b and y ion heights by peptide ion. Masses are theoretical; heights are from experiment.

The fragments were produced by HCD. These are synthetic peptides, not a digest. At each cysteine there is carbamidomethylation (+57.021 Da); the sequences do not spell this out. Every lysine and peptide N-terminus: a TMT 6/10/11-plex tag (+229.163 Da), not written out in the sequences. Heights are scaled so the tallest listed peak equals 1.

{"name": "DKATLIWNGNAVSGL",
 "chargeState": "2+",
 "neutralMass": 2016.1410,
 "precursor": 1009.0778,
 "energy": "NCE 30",
 "ms2": [[189.123,0.020,"y2"],[276.155,0.040,"y3"],[345.197,0.090,"b1"],[375.224,0.020,"y4"],[446.261,0.010,"y5"],[617.325,0.010,"y7"],[643.897,0.130,"b7 2+"],[700.919,0.200,"b8 2+"],[702.455,0.010,"b2"],[729.429,0.140,"b9 2+"],[731.368,0.010,"y8"],[773.492,0.030,"b3"],[786.451,0.580,"b10 2+"],[821.969,1.000,"b11 2+"],[871.504,0.450,"b12 2+"],[874.540,0.050,"b4"],[915.020,0.140,"b13 2+"],[917.448,0.030,"y9"],[943.530,0.050,"b14 2+"],[987.624,0.130,"b5"],[1100.708,0.210,"b6"],[1286.787,0.060,"b7"],[1400.830,0.050,"b8"],[1457.852,0.020,"b9"],[1571.895,0.020,"b10"],[1642.932,0.010,"b11"]]}

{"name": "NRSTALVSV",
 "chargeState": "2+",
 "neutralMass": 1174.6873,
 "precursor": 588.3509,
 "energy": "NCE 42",
 "ms2": [[118.086,0.140,"y1"],[205.118,0.510,"y2"],[304.187,0.010,"y3"],[344.213,0.120,"b1"],[344.701,0.130,"b4 2+"],[380.219,0.610,"b5 2+"],[436.761,1.000,"b6 2+"],[486.295,0.350,"b7 2+"],[500.314,0.040,"b2"],[529.811,0.130,"b8 2+"],[587.346,0.010,"b3"],[688.394,0.060,"b4"],[759.431,0.330,"b5"],[872.515,0.430,"b6"],[971.584,0.050,"b7"],[1058.616,0.010,"b8"]]}

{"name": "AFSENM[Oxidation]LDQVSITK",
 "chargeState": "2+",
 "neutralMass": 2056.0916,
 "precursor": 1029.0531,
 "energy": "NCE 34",
 "ms2": [[301.207,0.690,"b1"],[376.276,0.820,"y1"],[448.276,0.520,"b2"],[477.323,1.000,"y2"],[535.308,0.280,"b3"],[590.407,0.290,"y3"],[664.350,0.450,"b4"],[677.440,0.930,"y4"],[776.508,0.240,"y5"],[778.393,0.360,"b5"],[904.567,0.590,"y6"],[925.429,0.100,"b6"],[1019.593,0.250,"y7"],[1038.513,0.060,"b7"],[1132.677,0.120,"y8"],[1153.540,0.140,"b8"],[1279.713,0.010,"y9"],[1281.598,0.060,"b9"],[1380.667,0.050,"b10"],[1393.756,0.010,"y10"],[1467.699,0.030,"b11"],[1580.783,0.010,"b12"],[1609.830,0.010,"y12"]]}

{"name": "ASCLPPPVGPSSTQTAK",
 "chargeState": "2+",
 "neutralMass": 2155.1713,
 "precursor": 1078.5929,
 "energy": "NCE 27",
 "ms2": [[301.207,0.060,"b1"],[376.276,0.090,"y1"],[388.239,0.040,"b2"],[447.313,0.060,"y2"],[548.270,0.230,"b3"],[548.361,0.040,"y3"],[651.367,0.030,"y11 2+"],[661.354,1.000,"b4"],[676.419,0.020,"y4"],[699.893,0.070,"y12 2+"],[748.420,0.480,"y13 2+"],[758.407,0.140,"b5"],[777.467,0.020,"y5"],[855.460,0.020,"b6"],[864.499,0.020,"y6"],[1048.584,0.090,"y8"],[1051.581,0.080,"b8"],[1105.605,0.130,"y9"],[1108.602,0.050,"b9"],[1301.726,0.050,"y11"],[1398.779,0.100,"y12"],[1495.832,0.270,"y13"]]}

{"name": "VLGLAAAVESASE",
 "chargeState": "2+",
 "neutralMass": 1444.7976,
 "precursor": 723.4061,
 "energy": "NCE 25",
 "ms2": [[148.060,0.091,"y1"],[235.092,0.477,"y2"],[306.130,0.114,"y3"],[329.239,0.045,"b1"],[393.162,0.182,"y4"],[442.323,0.023,"b2"],[522.204,0.182,"y5"],[612.428,0.091,"b4"],[621.273,0.068,"y6"],[683.465,0.182,"b5"],[754.502,0.387,"b6"],[825.540,1.000,"b7"],[924.608,0.500,"b8"],[1053.651,0.364,"b9"],[1140.683,0.114,"b10"],[1211.720,0.045,"b11"]]}

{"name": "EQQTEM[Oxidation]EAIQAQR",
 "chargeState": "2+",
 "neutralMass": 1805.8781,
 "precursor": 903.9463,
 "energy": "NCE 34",
 "ms2": [[175.119,0.854,"y1"],[303.178,0.122,"y2"],[359.213,1.000,"b1"],[374.215,0.219,"y3"],[487.271,0.659,"b2"],[502.273,0.219,"y4"],[615.330,0.659,"b3"],[686.394,0.561,"y6"],[716.378,0.390,"b4"],[815.437,0.268,"y7"],[845.420,0.634,"b5"],[992.456,0.024,"b6"],[1121.498,0.073,"b7"],[1192.535,0.098,"b8"],[1305.619,0.049,"b9"]]}

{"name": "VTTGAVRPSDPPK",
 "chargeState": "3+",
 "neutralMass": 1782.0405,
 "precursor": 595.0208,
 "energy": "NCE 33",
 "ms2": [[329.239,0.020,"b1"],[376.276,0.100,"y1"],[435.250,0.010,"y6 2+"],[457.785,0.060,"b7 2+"],[473.328,0.030,"y2"],[570.381,0.390,"y3"],[607.341,1.000,"b10 2+"],[659.393,0.020,"b5"],[727.912,0.020,"y12 2+"],[758.461,0.010,"b6"],[869.493,0.010,"y6"]]}

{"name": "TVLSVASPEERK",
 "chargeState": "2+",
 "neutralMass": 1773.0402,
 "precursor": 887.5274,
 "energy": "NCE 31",
 "ms2": [[331.218,0.010,"b1"],[376.276,0.010,"y1"],[430.286,0.013,"b2"],[532.377,0.005,"y2"],[543.370,0.012,"b3"],[616.346,0.001,"y9 2+"],[630.402,0.008,"b4"],[661.419,0.011,"y3"],[672.888,0.001,"y10 2+"],[699.893,0.003,"b11 2+"],[722.422,0.002,"y11 2+"],[729.471,0.009,"b5"],[800.508,0.010,"b6"],[887.515,1.000,"y5"],[974.547,0.009,"y6"],[1045.584,0.014,"y7"],[1113.635,0.007,"b9"],[1144.652,0.007,"y8"],[1231.684,0.015,"y9"],[1242.678,0.003,"b10"],[1344.768,0.010,"y10"],[1398.779,0.003,"b11"],[1443.837,0.006,"y11"]]}